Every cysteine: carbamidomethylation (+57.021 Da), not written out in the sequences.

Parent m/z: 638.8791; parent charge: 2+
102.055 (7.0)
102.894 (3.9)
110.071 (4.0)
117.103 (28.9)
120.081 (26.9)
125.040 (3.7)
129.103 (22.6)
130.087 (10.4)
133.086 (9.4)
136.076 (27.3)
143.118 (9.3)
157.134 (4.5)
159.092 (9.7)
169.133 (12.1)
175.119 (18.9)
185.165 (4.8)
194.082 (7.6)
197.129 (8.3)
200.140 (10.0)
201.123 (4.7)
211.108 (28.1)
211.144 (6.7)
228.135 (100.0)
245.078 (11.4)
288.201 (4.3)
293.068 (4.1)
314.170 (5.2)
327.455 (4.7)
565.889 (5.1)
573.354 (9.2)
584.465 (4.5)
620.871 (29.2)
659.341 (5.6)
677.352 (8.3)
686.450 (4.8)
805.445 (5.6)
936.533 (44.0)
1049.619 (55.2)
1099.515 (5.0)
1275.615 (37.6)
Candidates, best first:
1. VQISYLAELLK	90%
Modified residues: none | Calculated mass: 1275.7438 Da | Mass error: -0.2 ppm | Bond coverage: 4 of 10 | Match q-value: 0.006 | Protein's organism: Trypanosoma brucei | Precursor neutral mass: 1275.744 Da | Order not shown by the fragments: V1-Q2, S4-Y5, A7-K11
Peak assignments:
m/z 573.354: y5
m/z 686.450: y6
m/z 936.533: y8
m/z 1049.619: y9
m/z 228.135: b2
m/z 129.103: y1-H2O
m/z 130.087: y1-NH3
m/z 211.108: b2-NH3
m/z 200.140: a2
m/z 201.123: IS internal
m/z 314.170: LAE internal
m/z 102.055: imm(E)
m/z 136.076: imm(Y)

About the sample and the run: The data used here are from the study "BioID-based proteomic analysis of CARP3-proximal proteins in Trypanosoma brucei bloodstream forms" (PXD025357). Sample: Trypanosoma brucei. Sample conditions: material: cells; time: bloodstream form. Digestion: trypsin. The experiment used Q Exactive as its mass spectrometer. Fragment peaks have been charge-reduced to 1+ wherever their charge could be determined.